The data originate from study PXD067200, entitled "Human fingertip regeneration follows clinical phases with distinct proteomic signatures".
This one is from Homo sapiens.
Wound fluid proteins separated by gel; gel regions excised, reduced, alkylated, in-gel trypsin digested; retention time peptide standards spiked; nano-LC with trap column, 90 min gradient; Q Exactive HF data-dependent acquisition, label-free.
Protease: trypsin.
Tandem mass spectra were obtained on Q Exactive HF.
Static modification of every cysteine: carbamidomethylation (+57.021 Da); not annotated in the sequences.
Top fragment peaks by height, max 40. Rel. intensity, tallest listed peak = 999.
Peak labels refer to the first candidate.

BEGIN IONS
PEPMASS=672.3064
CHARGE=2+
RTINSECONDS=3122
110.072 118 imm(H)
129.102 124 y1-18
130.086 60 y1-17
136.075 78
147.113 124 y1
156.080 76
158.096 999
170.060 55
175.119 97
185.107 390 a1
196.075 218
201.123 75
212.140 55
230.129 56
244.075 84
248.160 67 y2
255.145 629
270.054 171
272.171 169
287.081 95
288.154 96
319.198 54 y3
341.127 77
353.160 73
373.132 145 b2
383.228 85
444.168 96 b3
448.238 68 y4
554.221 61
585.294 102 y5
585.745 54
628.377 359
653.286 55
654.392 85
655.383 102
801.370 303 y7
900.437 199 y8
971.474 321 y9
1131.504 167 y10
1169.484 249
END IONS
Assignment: [Delta:H(2)C(2)]-WCAVSEHEATK
ID confidence: more likely than not, 80%
Precursor neutral mass: 1342.598 Da